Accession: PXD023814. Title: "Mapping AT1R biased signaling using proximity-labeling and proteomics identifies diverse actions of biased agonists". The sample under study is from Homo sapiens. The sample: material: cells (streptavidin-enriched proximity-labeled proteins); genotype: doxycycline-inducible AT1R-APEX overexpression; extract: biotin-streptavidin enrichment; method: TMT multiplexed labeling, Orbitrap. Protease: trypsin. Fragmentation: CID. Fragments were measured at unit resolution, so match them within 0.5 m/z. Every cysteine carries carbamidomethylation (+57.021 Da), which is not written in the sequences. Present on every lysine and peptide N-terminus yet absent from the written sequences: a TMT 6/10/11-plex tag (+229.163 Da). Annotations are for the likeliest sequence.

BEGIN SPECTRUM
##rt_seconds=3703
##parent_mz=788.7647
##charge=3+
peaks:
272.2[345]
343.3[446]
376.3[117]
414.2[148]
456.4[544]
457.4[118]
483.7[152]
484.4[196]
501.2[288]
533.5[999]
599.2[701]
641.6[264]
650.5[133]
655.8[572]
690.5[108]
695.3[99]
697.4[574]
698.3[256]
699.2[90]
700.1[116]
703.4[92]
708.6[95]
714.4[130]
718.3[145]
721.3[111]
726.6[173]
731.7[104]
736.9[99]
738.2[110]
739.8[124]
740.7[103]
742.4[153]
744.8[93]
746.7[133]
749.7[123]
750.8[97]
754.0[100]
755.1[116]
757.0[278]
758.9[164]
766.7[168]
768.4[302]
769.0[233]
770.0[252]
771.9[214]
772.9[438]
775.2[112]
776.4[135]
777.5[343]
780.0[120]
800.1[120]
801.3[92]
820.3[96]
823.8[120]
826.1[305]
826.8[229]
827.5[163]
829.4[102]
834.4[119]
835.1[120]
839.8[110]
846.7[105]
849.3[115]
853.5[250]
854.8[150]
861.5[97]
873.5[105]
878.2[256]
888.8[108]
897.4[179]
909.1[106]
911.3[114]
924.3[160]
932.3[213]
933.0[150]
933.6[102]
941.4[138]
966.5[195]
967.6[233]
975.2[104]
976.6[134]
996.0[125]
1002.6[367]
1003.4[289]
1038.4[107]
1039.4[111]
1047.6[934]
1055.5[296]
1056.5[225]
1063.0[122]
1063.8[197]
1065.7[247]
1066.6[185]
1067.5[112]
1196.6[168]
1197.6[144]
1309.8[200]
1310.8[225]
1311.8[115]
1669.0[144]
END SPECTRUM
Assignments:
ion	m/z
y(2)	272.2
y(4)	414.2
y(5)	501.2
y(7)	697.4
y(9)	941.4
y(10)	1055.5
y(12)(2+)	650.5
y(13)(2+)	700.1
y(16)(2+)	878.2
b(2)	456.4
b(6)	853.5
b(7)	966.5
b(8)	1065.7
b(8)(2+)	533.5
b(9)	1196.6
b(10)	1309.8
b(10)(2+)	655.8
b(12)(2+)	770.0
b(13)(2+)	834.4
b(15)(2+)	933.0
b(11)-18(2+)	703.4
b(1) or y(3)	343.3
b(17)-18(2+) or y(19)-18(2+)	1002.6
b(2) 13C	457.4
y(7) 13C	698.3
y(10) 13C	1056.5
b(8) 13C	1066.6
b(9) 13C	1197.6
Likeliest peptide: LIPGDQIVMINDEPVSAAPR [99%]
PTMs: only the fixed ones; Calculated monoisotopic mass: 2363.2722 Da; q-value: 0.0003; Source protein: FERM and PDZ domain-containing protein 4 (FRMPD4, Q14CM0); Position in protein: 114-133; Precursor neutral mass: 2363.272 Da; Stretches of unproven order: L1-I2, P3-G4, D5-Q6, P14-V15, P19-R20